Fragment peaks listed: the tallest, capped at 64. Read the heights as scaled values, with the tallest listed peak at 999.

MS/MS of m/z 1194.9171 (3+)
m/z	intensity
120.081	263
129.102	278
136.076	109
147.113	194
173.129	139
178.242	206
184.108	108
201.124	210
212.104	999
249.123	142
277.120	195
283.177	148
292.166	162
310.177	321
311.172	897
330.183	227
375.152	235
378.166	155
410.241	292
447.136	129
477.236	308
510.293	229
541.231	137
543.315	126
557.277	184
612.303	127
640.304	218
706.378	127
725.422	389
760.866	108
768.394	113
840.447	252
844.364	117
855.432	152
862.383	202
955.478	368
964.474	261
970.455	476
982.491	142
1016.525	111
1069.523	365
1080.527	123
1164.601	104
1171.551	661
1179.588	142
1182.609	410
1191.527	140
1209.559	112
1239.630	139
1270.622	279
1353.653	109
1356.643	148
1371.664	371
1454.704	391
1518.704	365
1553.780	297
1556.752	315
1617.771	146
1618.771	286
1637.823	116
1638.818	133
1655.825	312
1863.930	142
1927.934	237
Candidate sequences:
1. VTFEYKSDVLGTTDVPNVVM(+15.99)TVTDDDSKTVYK: high
Modifications: oxidation on M20 | Formula: C157H248N36O57S | Matched intensity: 85% | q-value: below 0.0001 | Measured neutral mass: 3581.729 Da | Residues the ladder does not order: V1-T2, F3-E4, T12-D14, P16-V18, T23-D24, S27-K28, T29-V30
Assigned peaks: 147.113 -> y1; 310.177 -> y2; 510.293 -> y4; 725.422 -> y6; 840.447 -> y7; 955.478 -> y8; 1171.551 -> y10; 1270.622 -> y11; 1371.664 -> y12; 1518.704 -> y13; 1617.771 -> y14; 1927.934 -> y17; 964.474 -> y17^2+; 201.124 -> b2; 477.236 -> b4; 640.304 -> b5; 768.394 -> b6; 855.432 -> b7; 970.455 -> b8; 1069.523 -> b9; 1182.609 -> b10; 1239.630 -> b11; 1556.752 -> b14; 1655.825 -> b15; 129.102 -> y1-H2O; 292.166 -> y2-H2O; 1353.653 -> y12-H2O; 1454.704 -> y13-CH4SO; 1553.780 -> y14-CH4SO; 1863.930 -> y17-CH4SO; 330.183 -> b3-H2O; 1164.601 -> b10-H2O; 1637.823 -> b15-H2O; 173.129 -> a2; 612.303 -> a5; 184.108 -> internal PN-CO; 212.104 -> internal PN; 249.123 -> internal TF; 277.120 -> internal FE; 311.172 -> internal VPN; 375.152 -> internal GTTD; 378.166 -> internal TFE; 410.241 -> internal VPNV; 447.136 -> internal TDDD; 541.231 -> internal TFEY; 557.277 -> internal PNVVM(+15.99); 120.081 -> immonium F; 136.076 -> immonium Y; 1638.818 -> b15-H2O iso1

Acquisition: The biological source of the sample is Prevotella intermedia ATCC 25611 = DSM 20706. Experimental condition: strain: ATCC 25611; medium: brain-heart infusion and tryptic soy broth with hemin, vitamin K and cysteine; time: 24 h growth. Proteins were proteolysed with trypsin. The instrument was Orbitrap Fusion Lumos.